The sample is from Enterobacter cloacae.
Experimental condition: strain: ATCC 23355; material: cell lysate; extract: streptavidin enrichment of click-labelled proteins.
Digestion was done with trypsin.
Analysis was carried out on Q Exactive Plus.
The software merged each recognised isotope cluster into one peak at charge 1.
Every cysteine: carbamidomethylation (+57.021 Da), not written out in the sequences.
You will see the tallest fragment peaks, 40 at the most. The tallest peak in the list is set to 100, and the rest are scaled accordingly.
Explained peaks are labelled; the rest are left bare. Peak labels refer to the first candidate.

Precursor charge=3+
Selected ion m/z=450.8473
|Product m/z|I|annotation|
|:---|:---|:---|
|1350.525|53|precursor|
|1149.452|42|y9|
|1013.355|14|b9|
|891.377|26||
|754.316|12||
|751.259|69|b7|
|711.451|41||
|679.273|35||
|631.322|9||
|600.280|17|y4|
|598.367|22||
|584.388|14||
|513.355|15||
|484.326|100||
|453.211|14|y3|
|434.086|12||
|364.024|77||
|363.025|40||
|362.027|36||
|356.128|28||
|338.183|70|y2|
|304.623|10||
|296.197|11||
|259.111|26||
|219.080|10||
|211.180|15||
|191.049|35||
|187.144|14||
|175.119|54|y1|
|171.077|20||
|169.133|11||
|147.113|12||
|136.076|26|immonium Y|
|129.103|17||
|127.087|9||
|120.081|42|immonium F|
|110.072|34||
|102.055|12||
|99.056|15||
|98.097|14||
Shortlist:
1. SNPLGEDFDYR plus a calcium ion in place of two protons (+37.947 Da), site not determined | 0.90